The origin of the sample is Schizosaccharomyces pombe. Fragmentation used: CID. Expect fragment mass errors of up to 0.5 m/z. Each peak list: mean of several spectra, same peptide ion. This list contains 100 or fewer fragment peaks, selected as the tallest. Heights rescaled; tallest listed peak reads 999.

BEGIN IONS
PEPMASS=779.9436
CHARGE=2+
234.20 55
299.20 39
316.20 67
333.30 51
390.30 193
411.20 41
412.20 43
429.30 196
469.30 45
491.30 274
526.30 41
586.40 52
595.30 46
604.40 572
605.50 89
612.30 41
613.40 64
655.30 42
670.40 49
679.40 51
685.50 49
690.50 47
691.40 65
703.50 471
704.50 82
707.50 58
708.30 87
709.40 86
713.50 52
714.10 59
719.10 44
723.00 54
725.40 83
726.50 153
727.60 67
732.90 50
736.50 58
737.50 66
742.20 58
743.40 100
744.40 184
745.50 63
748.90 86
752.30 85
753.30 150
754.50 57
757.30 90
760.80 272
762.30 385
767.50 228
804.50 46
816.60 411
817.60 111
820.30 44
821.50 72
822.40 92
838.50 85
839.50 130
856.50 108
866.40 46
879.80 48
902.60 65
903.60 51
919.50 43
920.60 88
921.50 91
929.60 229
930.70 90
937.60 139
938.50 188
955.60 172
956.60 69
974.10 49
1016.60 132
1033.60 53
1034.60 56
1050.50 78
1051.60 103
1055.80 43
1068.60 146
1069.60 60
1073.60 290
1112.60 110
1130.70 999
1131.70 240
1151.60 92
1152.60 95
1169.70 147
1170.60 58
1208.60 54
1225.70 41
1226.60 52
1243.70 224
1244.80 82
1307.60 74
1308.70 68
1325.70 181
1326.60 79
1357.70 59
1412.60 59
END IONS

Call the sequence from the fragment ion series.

Precursor m/z = 779.9436, charge = 2+, neutral mass = 1557.873 Da.

y series, reading in from the C-terminus, initial value water plus a proton (19.018):
y2 234.20: +215.18 = possibly K/Q + S, or N + T
y3 333.30: +99.10 = V
y4 390.30: +57.00 = G
y5 491.30: +101.00 = T
y6 604.40: +113.10 = L/I
y7 703.50: +99.10 = V
y8 816.60: +113.10 = L/I
y9 929.60: +113.00 = L/I
y10 1016.60: +87.00 = S
y11 1073.60: +57.00 = G
y12 1130.70: +57.10 = G
y13 1243.70: +113.00 = L/I
Gap between the last y ion and the whole peptide (MH+): 315.18 = possibly E + W

b ions in order from the N-terminus, measured from a proton (1.007):
b? 429.30: +428.29 = a gap (residues unknown)
b? 743.40: +314.10 = possibly K/Q + W
b? 856.50: +113.10 = L/I
b? 955.60: +99.10 = V
b? 1068.60: +113.00 = L/I
b? 1169.70: +101.10 = T
b? 1226.60: +56.90 = G
b? 1325.70: +99.10 = V
Whole peptide (MH+, less water) minus the last b ion: 215.17 = possibly K/Q + S, or N + T

Together the steps give [315.18 Da]LGGSLLVLTGV[215.18 Da], with each open stretch written as its mass. L = Leu or Ile.

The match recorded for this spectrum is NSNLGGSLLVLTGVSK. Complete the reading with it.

Gap 315.18 -> NSN (315.118)
Gap 215.18 -> SK (215.127)
The peptide's calculated mass is 1557.873 Da.

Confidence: near certain, 99%
Fragment assignments: y2 = 234.20, b3-NH3 = 299.20, y3 = 333.30, y4 = 390.30, b4-H2O = 411.20, b4-NH3 = 412.20, b4 = 429.30, b5-NH3 = 469.30, y5 = 491.30, b6-NH3 = 526.30, y6-H2O = 586.40, y6 = 604.40, y6 isotope = 605.50, b7-H2O = 612.30, y14^2+ = 679.40, y7-H2O = 685.50, y7 = 703.50, y7 isotope = 704.50, y15^2+ = 723.00, b8-H2O = 725.40, b8 = 743.40, y8 = 816.60, y8 isotope = 817.60, b9-H2O = 838.50, b9-NH3 = 839.50, b9 = 856.50, y9 = 929.60, y9 isotope = 930.70, b10-H2O = 937.60, b10-NH3 = 938.50, b10 = 955.60, b10 isotope = 956.60, y10 = 1016.60, b11-NH3 = 1051.60, b11 = 1068.60, b11 isotope = 1069.60, y11 = 1073.60, y12 = 1130.70, y12 isotope = 1131.70, b12-H2O = 1151.60, b12-NH3 = 1152.60, b12 = 1169.70, b12 isotope = 1170.60, b13-H2O = 1208.60, y13-H2O = 1225.70, b13 = 1226.60, y13 = 1243.70, y13 isotope = 1244.80, b14 = 1325.70, b14 isotope = 1326.60